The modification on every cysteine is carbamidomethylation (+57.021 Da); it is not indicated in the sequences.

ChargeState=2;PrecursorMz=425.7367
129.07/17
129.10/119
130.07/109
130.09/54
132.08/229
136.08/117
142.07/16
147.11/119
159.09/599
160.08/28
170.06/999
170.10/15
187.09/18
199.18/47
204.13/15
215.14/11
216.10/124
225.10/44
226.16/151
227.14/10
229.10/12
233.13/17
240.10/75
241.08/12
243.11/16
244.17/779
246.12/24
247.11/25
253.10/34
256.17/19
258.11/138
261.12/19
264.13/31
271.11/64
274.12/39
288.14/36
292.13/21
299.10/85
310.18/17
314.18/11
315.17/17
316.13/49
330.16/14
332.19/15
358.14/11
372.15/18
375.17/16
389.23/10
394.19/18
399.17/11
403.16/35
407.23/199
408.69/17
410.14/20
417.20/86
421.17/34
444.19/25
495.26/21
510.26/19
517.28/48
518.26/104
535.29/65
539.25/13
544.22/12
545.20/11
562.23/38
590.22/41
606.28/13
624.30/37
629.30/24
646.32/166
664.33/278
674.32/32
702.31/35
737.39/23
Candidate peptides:
  LLEYQGK (probable, 90%)
Elemental formula: C39H63N9O12
Calculated mass: 849.4596 Da
Mass error: -0.9 ppm
Explained intensity: 10%
Source protein: Succinyl-CoA synthetase (ADP-forming) beta subunit (Moth_0397, Q2RLF8)
Position in protein: 4-10
Organism: Moorella thermoacetica
Neutral mass: 849.459 Da
Fragment ions:
147.11  y_1
204.13  y_2
332.19  y_3
495.26  y_4
624.30  y_5
737.39  y_6
129.10  y_1-H2O
130.09  y_1-NH3
314.18  y_3-H2O
315.17  y_3-NH3
199.18  a_2
136.08  immonium Y

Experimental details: The sample was obtained from Moorella thermoacetica ATCC 39073. The sample: strain: ATCC 39073. Protein cleavage by trypsin. Acquisition: HCD on Orbitrap Fusion Lumos.